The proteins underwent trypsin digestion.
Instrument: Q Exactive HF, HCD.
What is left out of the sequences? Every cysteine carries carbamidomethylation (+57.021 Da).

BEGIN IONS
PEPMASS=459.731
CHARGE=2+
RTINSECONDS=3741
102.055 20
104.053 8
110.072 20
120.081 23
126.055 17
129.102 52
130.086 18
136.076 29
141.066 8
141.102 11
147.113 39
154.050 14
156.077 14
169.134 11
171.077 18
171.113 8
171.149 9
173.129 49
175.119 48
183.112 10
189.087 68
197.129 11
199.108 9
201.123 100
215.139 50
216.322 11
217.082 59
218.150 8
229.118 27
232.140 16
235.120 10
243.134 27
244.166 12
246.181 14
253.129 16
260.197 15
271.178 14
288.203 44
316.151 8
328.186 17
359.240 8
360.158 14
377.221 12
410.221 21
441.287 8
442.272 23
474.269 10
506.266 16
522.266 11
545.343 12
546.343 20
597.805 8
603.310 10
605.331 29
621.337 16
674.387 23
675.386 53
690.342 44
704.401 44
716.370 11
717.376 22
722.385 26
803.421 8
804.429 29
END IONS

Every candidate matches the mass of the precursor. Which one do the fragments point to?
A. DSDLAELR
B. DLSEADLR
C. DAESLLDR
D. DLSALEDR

B, sequence DLSEADLR.

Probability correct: 0.99
Marked peaks: immonium E (102.06) | y1 (175.12) | a2 (201.12) | b2 (229.12) | y2-NH3 (271.18) | y2 (288.20) | b3 (316.15) | y4 (474.27) | y5 (603.31) | y6 (690.34) | y7 (803.42)